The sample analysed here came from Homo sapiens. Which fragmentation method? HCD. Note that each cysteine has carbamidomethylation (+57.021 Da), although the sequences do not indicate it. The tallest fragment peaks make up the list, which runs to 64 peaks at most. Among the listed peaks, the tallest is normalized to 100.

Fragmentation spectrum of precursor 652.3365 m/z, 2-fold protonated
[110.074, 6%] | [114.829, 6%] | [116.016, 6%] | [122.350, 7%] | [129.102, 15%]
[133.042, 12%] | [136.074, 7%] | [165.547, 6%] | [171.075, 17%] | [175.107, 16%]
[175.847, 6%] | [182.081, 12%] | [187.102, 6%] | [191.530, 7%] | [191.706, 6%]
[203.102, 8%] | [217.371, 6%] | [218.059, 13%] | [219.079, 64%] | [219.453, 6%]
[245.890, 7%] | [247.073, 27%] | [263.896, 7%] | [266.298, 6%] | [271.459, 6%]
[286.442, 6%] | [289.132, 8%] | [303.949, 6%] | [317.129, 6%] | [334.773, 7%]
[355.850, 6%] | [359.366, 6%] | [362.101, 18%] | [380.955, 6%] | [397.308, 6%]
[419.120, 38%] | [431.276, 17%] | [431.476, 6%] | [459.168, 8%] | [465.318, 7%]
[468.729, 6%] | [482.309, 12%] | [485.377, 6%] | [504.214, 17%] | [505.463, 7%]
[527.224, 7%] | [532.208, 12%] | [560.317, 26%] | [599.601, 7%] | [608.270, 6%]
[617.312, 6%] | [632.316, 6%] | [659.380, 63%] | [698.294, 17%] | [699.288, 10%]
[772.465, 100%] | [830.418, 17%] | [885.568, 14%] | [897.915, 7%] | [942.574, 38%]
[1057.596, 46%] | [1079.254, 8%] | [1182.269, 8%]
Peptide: DMDGIIVEKQR (confident, 99%)
Modified residues: none
Formula: C54H94N16O19S
Monoisotopic mass: 1302.6602 Da
Error: -1.3 ppm
Matched intensity: 53%
Protein match: Eukaryotic translation initiation factor 3 subunit A (EIF3A, Q14152)
Position in protein: 343-353
Precursor neutral mass: 1302.658 Da
Stretches of unproven order: D1-M2, K9-R11
Matched peaks: 431.276 = y3 +KQR, 560.317 = y4 +E, 659.380 = y5 +V, 772.465 = y6 +I, 942.574 = y8 +GI, 1057.596 = y9 +D, 247.073 = b2 +DM, 362.101 = b3 +D, 419.120 = b4 +G, 532.208 = b5 +I, 219.079 = a2, 504.214 = a5